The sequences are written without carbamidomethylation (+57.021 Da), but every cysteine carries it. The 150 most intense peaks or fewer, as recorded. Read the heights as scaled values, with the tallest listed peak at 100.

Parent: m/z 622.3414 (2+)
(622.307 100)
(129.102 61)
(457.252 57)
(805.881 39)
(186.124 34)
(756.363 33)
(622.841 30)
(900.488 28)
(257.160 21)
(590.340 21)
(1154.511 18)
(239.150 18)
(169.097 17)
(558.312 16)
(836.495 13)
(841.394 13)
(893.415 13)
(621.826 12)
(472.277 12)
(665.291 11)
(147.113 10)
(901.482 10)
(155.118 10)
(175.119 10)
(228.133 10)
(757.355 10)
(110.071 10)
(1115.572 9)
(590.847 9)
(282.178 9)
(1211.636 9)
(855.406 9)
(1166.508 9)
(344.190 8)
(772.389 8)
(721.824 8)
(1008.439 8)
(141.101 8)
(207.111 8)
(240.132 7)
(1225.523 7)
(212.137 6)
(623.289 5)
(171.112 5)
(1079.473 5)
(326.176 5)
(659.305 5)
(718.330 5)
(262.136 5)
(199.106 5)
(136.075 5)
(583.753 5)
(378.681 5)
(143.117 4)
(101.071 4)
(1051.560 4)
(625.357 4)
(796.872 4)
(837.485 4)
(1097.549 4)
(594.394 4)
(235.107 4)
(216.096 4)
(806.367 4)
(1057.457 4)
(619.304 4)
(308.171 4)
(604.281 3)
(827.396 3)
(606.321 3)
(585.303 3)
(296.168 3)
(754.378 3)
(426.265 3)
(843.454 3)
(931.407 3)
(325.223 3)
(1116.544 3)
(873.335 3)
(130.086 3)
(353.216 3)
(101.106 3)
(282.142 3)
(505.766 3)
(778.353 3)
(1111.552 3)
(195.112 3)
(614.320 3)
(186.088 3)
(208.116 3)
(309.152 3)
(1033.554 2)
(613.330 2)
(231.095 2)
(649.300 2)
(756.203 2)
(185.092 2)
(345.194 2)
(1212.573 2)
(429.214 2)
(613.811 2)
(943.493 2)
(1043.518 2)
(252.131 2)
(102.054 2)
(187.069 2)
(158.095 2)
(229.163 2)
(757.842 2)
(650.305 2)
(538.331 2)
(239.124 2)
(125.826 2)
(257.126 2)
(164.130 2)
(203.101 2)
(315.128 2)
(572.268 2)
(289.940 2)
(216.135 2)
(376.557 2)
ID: KSQPAIM(+15.99)PLDK
Conf.: strong, 90%
Other possibilities: none found
Modified residues: oxidation on M7
Calculated mass: 1242.6642 Da
Mass error: +3.2 ppm
Order not fixed by the main ion series: P4-I6, P8-L9
Fragment annotation: 101.071 is immonium Q, 101.106 is a1, 129.102 is y1-H2O, 130.086 is y1-NH3, 147.113 is y1, 199.106 is b2-NH3, 216.135 is b2, 262.136 is y2, 326.176 is b3-H2O, 344.190 is b3, 345.194 is b3+i, 472.277 is y4, 505.766 is y9-H2O^2, 613.330 is prec-H2O^2, 613.811 is prec-NH3^2, 619.304 is y5, 625.357 is b6, 754.378 is b7-H2O, 772.389 is b7, 900.488 is y8, 1033.554 is b10-CH4SO, 1051.560 is y10-CH4SO, 1097.549 is b10, 1115.572 is y10
Looks chimeric with: GKAPALYSADHPSDPANR [z=3] - 186.124 is b2, 257.160 is b3, 538.331 is b6, 572.268 is y5, 659.305 is y6, 893.415 is y8, 1008.439 is y9, 1079.473 is y10, 1166.508 is y11

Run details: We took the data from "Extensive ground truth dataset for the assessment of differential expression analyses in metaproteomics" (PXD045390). Proteins were proteolysed with trypsin. Peptides were fragmented with HCD and the spectra were recorded on Orbitrap Exploris 480.